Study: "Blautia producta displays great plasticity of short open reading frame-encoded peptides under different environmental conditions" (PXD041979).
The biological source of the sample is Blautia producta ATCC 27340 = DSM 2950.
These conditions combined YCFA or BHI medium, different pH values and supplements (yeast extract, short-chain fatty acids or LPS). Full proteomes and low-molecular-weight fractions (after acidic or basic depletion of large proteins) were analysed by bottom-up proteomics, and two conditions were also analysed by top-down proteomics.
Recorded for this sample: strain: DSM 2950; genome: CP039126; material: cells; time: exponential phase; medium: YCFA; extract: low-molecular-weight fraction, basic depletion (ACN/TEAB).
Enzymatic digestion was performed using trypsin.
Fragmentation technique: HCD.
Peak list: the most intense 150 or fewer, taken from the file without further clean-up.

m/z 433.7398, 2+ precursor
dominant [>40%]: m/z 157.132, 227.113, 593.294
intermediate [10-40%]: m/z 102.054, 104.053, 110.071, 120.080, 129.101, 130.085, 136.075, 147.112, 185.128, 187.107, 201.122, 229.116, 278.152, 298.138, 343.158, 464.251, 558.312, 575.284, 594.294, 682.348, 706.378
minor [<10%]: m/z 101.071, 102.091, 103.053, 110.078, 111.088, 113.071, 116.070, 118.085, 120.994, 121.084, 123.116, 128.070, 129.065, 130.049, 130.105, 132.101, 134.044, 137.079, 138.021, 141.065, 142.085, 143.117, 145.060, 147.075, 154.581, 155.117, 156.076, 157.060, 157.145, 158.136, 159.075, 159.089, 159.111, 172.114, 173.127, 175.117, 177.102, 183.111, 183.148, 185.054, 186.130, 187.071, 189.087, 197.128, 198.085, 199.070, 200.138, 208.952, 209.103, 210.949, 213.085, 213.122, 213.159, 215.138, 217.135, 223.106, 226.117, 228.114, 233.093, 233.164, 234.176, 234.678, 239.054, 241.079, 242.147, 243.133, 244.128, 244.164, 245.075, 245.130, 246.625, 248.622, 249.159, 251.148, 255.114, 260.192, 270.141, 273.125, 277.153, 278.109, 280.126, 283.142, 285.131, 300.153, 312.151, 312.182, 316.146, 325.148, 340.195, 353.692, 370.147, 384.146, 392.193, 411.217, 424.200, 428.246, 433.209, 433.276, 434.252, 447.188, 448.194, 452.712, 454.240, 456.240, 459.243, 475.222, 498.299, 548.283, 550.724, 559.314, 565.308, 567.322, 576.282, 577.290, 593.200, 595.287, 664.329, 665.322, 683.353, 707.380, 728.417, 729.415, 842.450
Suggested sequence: AIDLNIHA
Certainty: confident
Modifications: none; Formula: C38H63N11O12; Precursor error: -0.8 ppm; Cleavages seen: 5 of 7; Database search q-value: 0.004; Source protein: HPr family phosphocarrier protein (GXM18_20570, A0ABX6JC16); Position in protein: 53-60; Specificity: one end was not made by the enzyme; Residues whose order the peaks leave open: A1-I2, H7-A8
Identified fragments: 227.113 [y2 +HA], 340.195 [y3 +I], 454.240 [y4 +N], 567.322 [y5 +L], 682.348 [y6 +D], 185.128 [b2 +AI], 300.153 [b3 +D], 209.103 [y2-H2O], 664.329 [y6-H2O], 665.322 [y6-NH3], 157.132 [a2], 343.158 [internal-DLN], 456.240 [internal-IDLN], 110.071 [H immonium], 158.136 [a2 13C], 186.130 [b2 13C], 228.114 [y2 13C], 683.353 [y6 13C]